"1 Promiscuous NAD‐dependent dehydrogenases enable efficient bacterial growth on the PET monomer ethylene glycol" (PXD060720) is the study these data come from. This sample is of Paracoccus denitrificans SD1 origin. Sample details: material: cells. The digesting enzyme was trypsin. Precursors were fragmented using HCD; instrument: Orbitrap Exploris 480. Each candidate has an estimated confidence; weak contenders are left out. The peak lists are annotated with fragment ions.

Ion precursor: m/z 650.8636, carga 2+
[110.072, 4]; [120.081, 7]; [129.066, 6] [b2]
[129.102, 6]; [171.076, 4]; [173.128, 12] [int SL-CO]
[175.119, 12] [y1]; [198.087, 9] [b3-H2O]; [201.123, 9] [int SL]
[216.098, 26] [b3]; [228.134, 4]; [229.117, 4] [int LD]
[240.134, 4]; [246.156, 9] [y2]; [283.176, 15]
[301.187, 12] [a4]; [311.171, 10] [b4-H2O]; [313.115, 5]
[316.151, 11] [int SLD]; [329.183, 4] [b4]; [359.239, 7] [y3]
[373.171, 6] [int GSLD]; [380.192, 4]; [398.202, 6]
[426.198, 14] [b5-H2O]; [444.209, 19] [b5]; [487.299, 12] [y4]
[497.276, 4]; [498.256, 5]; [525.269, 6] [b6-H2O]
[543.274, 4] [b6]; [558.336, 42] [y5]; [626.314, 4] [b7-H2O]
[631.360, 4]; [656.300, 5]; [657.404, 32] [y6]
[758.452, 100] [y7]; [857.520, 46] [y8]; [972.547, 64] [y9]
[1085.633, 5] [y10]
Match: AGSLDVTVAQIAR
Match confidence: secure
Other possibilities: nothing close
Mods: none; Theoretical neutral mass: 1299.7147 Da; Precursor error: -1.5 ppm; Measured neutral mass: 1299.713 Da; Residues whose order the peaks leave open: A1-G2